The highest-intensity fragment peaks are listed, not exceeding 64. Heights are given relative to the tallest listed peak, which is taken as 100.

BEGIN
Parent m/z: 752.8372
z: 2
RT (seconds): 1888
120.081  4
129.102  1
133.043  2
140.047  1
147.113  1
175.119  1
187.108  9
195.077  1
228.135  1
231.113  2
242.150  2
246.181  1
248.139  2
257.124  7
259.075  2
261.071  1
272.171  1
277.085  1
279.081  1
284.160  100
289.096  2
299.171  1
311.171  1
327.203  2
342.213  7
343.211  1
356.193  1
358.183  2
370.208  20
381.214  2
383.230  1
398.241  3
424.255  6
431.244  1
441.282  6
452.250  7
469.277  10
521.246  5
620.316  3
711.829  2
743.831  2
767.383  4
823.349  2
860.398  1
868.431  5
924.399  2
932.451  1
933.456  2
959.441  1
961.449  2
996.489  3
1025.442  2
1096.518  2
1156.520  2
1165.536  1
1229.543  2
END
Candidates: {"QFGFTTGM(ox)DEEVK": "85%"}
Modified residues: oxidation on M8
Molecular formula: C65H97N15O24S
Precursor mass error: +3.1 ppm
Bonds covered: 6 of 12
Explained peaks: 120.081 imm F, 1025.442 y9, 743.831 precursor-18^2, 924.399 y8, 248.139 a2, 823.349 y7, 961.449 y9-64, 1229.543 y11, 147.113 y1, 1165.536 y11-64, 129.102 y1-18, 860.398 y8-64, 246.181 y2

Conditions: The peptides come from proteins digested with trypsin. Frag. method: HCD.